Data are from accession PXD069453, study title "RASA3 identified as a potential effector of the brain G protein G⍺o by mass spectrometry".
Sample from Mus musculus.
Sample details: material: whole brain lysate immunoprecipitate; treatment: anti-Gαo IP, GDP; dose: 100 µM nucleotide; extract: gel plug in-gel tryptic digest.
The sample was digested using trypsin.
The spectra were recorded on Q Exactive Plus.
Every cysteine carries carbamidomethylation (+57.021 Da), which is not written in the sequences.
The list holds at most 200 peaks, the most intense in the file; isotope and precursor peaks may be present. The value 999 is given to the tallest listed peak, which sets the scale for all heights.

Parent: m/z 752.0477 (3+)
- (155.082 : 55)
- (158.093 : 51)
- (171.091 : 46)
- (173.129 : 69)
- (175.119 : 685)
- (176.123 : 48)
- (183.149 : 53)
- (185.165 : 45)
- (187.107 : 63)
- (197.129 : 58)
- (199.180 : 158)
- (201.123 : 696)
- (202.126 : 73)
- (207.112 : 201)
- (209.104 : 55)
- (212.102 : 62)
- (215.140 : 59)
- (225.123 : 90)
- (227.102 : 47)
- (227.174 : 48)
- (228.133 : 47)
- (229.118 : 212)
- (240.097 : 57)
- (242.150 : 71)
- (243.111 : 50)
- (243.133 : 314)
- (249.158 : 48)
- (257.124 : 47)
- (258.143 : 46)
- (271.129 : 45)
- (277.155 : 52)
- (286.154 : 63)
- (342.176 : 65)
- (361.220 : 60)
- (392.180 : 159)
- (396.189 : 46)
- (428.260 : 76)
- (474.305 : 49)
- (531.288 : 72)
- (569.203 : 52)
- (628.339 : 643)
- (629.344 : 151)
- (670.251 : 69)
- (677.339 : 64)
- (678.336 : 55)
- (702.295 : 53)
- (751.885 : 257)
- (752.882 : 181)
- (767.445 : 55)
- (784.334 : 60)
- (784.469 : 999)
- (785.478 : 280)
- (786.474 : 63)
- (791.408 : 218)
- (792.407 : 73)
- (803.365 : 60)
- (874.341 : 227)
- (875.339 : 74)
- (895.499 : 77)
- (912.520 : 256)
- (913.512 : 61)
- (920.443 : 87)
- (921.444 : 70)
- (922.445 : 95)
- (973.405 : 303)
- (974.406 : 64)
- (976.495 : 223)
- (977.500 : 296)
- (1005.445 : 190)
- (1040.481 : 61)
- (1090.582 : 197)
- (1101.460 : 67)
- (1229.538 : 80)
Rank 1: [Acetyl]-MEEHTFGVQQIQPNVISVR [99%]
PTMs: acetylation on the N-terminus | Chemical formula: C98H156N28O31S | Monoisotopic mass: 2253.1212 Da | Mass error: +0.0 ppm | Matched intensity: 35% | Cleavages seen: 11 of 18 | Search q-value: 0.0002 | Neutral mass: 2253.121 Da
Labelled peaks: y1 175.119; y3 361.220; y4 474.305; y7 784.469; y8 912.520; b4 569.203; b5 670.251; b7 874.341; b8 973.405; b9 1101.460; b10 1229.538; y1-NH3 158.093; y7-NH3 767.445; y8-NH3 895.499; y1 13C 176.123; y7 13C 785.478; b7 13C 875.339; b8 13C 974.406